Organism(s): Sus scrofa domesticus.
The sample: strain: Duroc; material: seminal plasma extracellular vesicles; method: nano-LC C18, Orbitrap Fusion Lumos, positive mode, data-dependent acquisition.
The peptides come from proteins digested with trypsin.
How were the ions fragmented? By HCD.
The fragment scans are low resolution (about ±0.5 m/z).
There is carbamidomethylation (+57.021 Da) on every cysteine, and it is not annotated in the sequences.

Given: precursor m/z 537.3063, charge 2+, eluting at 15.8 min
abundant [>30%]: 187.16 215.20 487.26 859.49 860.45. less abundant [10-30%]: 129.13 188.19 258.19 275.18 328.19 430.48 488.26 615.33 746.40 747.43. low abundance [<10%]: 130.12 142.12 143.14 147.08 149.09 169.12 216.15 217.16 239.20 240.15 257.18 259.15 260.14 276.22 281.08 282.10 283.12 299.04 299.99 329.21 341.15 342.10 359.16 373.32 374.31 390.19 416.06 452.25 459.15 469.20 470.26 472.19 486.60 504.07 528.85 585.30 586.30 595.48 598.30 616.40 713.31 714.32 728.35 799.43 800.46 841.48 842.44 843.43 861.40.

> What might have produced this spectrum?
TILMKPDQK 0.99

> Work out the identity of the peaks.
129.13: y1-H2O+, 147.08: y1+, 187.16: a2+, 215.20: b2+, 257.18: y2-H2O+, 258.19: y2-NH3+, 275.18: y2+, 328.19: b3+, 390.19: y3+, 430.48: y7++, 469.20: y4-H2O+, 470.26: y4-NH3+, 487.26: y4+, 488.26: y4+ isotope, 598.30: y5-NH3+, 615.33: y5+, 616.40: y5+ isotope, 728.35: y6-H2O+, 746.40: y6+, 747.43: y6+ isotope, 799.43: b7+, 841.48: y7-H2O+, 842.44: y7-NH3+, 843.43: y7-NH3+ isotope, 859.49: y7+

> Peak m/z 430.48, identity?
The signal at m/z 430.48 is annotated y7++: the last 7 residues (LMKPDQK), charge 2+.